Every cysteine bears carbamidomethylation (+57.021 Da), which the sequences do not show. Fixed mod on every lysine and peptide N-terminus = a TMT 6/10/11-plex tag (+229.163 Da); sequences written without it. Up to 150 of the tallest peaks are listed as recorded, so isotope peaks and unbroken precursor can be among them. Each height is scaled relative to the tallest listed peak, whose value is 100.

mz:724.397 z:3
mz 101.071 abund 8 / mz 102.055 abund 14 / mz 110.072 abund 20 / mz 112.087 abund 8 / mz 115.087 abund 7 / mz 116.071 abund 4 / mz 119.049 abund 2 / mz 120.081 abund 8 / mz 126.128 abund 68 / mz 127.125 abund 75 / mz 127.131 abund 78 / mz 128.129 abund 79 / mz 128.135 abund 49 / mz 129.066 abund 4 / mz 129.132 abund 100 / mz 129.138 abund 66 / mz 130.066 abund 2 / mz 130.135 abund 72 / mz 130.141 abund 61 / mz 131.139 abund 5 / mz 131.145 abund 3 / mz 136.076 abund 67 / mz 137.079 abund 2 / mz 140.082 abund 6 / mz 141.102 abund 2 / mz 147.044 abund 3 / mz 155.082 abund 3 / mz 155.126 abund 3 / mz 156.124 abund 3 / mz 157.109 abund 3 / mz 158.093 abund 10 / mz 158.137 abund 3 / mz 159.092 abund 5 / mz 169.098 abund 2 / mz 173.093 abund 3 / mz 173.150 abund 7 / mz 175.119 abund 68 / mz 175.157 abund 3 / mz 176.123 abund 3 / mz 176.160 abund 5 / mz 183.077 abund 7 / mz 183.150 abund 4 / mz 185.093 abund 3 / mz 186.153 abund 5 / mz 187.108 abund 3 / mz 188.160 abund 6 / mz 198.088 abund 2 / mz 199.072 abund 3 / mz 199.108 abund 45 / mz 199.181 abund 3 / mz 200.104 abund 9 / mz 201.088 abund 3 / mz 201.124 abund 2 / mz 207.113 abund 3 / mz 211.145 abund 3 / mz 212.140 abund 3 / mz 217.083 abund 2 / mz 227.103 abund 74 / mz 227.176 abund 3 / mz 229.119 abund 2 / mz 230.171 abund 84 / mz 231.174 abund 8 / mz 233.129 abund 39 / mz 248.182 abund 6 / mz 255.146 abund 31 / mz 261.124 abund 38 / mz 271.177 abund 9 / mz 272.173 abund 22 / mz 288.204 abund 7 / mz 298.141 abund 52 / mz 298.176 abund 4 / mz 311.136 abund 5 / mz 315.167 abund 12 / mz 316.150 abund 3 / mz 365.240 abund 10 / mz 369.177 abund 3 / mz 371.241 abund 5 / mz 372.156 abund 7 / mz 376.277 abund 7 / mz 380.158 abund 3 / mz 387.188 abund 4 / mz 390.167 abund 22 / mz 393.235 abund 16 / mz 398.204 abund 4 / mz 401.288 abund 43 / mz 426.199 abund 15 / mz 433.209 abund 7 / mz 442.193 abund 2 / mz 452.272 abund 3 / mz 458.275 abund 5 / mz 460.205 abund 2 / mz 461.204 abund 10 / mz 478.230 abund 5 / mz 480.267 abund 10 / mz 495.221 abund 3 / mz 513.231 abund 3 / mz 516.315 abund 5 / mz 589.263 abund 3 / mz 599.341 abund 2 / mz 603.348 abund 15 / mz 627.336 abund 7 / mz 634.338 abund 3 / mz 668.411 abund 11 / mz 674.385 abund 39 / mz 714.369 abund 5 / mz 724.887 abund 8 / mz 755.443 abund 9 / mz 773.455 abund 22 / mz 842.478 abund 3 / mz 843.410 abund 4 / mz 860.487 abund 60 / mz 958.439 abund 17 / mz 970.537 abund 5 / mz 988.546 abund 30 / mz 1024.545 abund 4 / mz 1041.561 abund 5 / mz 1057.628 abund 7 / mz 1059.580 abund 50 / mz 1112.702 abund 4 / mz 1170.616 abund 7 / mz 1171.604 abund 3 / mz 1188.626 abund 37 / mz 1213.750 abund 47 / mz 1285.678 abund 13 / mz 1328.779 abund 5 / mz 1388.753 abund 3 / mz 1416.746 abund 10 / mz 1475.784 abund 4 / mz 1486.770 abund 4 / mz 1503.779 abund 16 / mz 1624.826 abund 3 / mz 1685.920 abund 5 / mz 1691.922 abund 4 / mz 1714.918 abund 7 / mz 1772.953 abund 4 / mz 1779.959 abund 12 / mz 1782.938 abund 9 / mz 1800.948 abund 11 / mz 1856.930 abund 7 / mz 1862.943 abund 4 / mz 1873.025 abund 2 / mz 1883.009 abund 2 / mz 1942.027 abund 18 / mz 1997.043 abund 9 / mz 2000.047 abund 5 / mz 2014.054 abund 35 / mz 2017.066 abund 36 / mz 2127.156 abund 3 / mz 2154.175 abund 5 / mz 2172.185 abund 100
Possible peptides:
- YSFSEDTKSPLSVPR | 99%
Theoretical neutral mass: 2170.1676 Da
Intensity explained: 51%
Backbone bonds with an ion: 13 of 14
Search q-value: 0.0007
From protein: Sorbin and SH3 domain-containing protein 1 (SORBS1, Q9BX66)
Residues: 464-478
Observed mass: 2170.169 Da
Order taken from the database: P10-L11
Fragment ions: 102.055 -> imm. E; 112.087 -> imm. R-NH3; 120.081 -> imm. F; 126.128 -> reporter ion; 127.125 -> reporter ion; 127.131 -> reporter ion; 128.129 -> reporter ion; 128.135 -> reporter ion; 129.132 -> reporter ion; 129.138 -> reporter ion; 130.135 -> reporter ion; 130.141 -> reporter ion; 131.139 -> reporter ion; 131.145 -> reporter ion; 136.076 -> imm. Y; 137.079 -> imm. Y 13C; 157.109 -> y1-H2O; 158.093 -> y1-NH3; 175.119 -> y1; 176.123 -> y1 13C; 230.171 -> tag ion; 231.174 -> tag ion 13C; 255.146 -> y2-NH3; 272.173 -> y2; 298.176 -> int. SPL; 365.240 -> a1; 371.241 -> y3; 393.235 -> b1; 452.272 -> a2; 458.275 -> y4; 480.267 -> b2; 599.341 -> a3; 627.336 -> b3; 668.411 -> y6; 714.369 -> b4; 755.443 -> y7; 843.410 -> b5; 958.439 -> b6; 1112.702 -> y8; 1213.750 -> y9; 1328.779 -> y10; 1388.753 -> a8; 1416.746 -> b8; 1475.784 -> a9; 1503.779 -> b9; 1691.922 -> y13; 1772.953 -> a12; 1782.938 -> b12-H2O; 1800.948 -> b12

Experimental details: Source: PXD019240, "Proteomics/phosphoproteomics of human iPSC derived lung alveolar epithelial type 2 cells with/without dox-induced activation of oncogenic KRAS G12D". The biological source of the sample is Homo sapiens. Experimental condition: strain: iPSC line with NKX2-1 GFP and SFTPC tdTomato reporters; material: iPSC-derived alveolar epithelial type 2 cells; genotype: doxycycline-inducible KRAS G12D in AAVS1; extract: whole proteome; tmt mix: doxycycline vs vehicle. Peptides were produced with trypsin as the protease. Analysis was carried out on Q Exactive HF-X. Fragment m/z values are singly charged equivalents where a charge could be assigned, and as recorded otherwise.